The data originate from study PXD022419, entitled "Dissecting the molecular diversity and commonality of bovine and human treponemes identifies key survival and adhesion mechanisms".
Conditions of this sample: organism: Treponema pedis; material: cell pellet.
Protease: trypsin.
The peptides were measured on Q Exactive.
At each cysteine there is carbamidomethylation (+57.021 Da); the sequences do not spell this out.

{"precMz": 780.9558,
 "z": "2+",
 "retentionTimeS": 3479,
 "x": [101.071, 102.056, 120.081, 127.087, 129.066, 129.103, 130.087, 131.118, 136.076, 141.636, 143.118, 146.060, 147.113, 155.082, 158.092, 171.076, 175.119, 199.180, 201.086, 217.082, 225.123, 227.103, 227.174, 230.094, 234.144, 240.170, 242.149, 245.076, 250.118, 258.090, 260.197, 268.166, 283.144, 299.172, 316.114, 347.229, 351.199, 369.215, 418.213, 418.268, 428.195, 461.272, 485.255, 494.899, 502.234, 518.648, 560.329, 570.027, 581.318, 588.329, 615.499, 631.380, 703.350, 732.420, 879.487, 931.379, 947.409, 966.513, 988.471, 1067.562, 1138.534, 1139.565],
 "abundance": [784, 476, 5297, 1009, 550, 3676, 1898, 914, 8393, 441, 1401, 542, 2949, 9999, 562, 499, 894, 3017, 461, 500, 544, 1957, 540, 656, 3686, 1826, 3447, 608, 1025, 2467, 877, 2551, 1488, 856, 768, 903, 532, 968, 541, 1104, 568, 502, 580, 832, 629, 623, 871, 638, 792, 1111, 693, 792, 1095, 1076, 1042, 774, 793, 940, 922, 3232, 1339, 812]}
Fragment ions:
120.08  imm F
234.14  y2
129.10  y1-H2O
1067.56  y11
199.18  a2
147.11  y1
268.17  internal IPG
130.09  y1-NH3
418.27  y4
732.42  y8
879.49  y9
966.51  y10
347.23  y3
560.33  y6
631.38  y7
227.17  b2
Possible identities:
  IIPGITSFTAAAAISK (almost certain, 99%)
Monoisotopic mass: 1559.8923 Da
Precursor mass error: +3.0 ppm
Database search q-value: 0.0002